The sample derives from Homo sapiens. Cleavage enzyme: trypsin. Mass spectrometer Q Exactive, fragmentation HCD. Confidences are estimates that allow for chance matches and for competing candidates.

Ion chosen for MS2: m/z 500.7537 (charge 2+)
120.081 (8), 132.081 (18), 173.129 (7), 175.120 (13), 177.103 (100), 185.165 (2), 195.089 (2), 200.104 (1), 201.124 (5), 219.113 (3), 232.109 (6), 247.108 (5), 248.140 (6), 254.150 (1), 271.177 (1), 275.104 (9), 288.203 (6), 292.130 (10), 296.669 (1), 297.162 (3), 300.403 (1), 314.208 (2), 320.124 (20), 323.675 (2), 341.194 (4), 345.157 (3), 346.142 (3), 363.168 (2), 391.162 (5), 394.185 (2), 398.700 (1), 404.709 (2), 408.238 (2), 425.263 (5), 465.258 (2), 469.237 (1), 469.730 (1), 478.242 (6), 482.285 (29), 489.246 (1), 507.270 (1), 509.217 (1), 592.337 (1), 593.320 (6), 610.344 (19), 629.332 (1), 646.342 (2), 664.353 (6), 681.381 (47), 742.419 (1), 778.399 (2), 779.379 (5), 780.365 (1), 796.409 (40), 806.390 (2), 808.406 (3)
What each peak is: y1 +R = 175.120 | y2 +L = 288.203 | y3 +H = 425.263 | y4 +G = 482.285 | y5 +Q = 610.344 | y6 +A = 681.381 | y6(2+) = 341.194 | y7 +D = 796.409 | b2 +(+57.02)-FD = 320.124 | b3 +A = 391.162 | y2-17 = 271.177 | y3-17 = 408.238 | y4-17 = 465.258 | y5-17 = 593.320 | y5-17(2+) = 297.162 | y6-17 = 664.353 | y7-18 = 778.399 | y7-17 = 779.379 | a1 = 177.103 | a2 = 292.130 | a3 = 363.168 | GH internal = 195.089 | AQ internal = 200.104 | AQGH internal = 394.185 | immonium F = 120.081
Candidate peptides:
#1 (+57.02)-FDAQGHLR | highly likely
Mods: carbamidomethylation on the N-terminus
Theoretical neutral mass: 999.4886 Da
Error: +4.2 ppm
Intensity explained: 77%
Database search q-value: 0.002
From protein: Phosphoenolpyruvate carboxykinase, cytosolic [GTP] (PCK1, P35558)
Location: 317-324
Order not shown by the fragments: none